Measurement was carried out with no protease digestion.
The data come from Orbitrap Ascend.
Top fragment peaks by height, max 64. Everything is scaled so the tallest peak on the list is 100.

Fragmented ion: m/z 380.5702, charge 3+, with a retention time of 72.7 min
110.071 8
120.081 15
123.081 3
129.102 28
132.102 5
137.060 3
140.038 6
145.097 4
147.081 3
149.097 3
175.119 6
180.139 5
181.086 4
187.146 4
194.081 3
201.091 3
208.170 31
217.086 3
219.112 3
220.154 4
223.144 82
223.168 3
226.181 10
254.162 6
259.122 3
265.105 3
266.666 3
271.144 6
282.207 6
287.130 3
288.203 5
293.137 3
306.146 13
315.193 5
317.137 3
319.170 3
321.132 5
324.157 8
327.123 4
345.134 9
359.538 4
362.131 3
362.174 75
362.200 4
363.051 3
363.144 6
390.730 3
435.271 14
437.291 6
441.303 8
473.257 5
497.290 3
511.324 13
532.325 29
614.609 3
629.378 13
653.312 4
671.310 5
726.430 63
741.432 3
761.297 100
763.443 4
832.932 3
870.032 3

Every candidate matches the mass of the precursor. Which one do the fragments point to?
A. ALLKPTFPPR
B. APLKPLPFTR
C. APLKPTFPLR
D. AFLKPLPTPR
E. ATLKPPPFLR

Choice E (ATLKPPPFLR). Number of matched b and y ions: 1 for A, 1 for B, 4 for C, 2 for D and 9 for E.

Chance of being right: 99%
Assigned peaks: 175.119 (y1) | 288.203 (y2) | 435.271 (y3) | 532.325 (y4) | 266.666 (y4++) | 629.378 (y5) | 315.193 (y5++) | 726.430 (y6) | 511.324 (b5) | 145.097 (a2) | 120.081 (F immonium)